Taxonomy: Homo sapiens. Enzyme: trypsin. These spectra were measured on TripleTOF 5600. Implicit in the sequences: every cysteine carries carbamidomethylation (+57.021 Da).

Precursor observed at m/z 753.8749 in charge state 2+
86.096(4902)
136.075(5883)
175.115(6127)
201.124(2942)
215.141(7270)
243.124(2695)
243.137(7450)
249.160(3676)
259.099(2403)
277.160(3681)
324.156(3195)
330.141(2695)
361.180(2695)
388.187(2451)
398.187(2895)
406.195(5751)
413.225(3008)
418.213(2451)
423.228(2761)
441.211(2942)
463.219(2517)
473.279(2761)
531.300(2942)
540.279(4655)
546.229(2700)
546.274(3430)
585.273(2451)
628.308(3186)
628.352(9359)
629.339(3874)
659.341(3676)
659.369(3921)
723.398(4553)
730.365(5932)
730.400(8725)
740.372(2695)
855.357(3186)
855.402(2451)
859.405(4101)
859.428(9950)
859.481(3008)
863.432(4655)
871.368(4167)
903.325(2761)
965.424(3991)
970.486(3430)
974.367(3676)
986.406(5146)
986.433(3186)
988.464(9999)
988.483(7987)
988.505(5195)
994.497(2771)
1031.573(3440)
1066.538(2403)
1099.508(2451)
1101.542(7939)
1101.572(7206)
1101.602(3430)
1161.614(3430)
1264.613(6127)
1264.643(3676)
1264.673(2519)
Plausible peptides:
#1 ELYLEEALQNER | confident, 99%
Error: -0.6 ppm
Bond coverage: 6 of 11
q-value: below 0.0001
Taxon: Homo sapiens
Neutral mass: 1505.735 Da
Order not shown by the fragments: E1-L2, E6-A7, L8-Q9, N10-R12
Annotation:
m/z 418.213: y3
m/z 659.341: y5
m/z 859.428: y7
m/z 988.464: y8
m/z 1101.542: y9
m/z 1264.613: y10
m/z 243.137: b2
m/z 406.195: b3
m/z 388.187: b3-H2O
m/z 215.141: a2
m/z 86.096: imm. L/I
m/z 136.075: imm. Y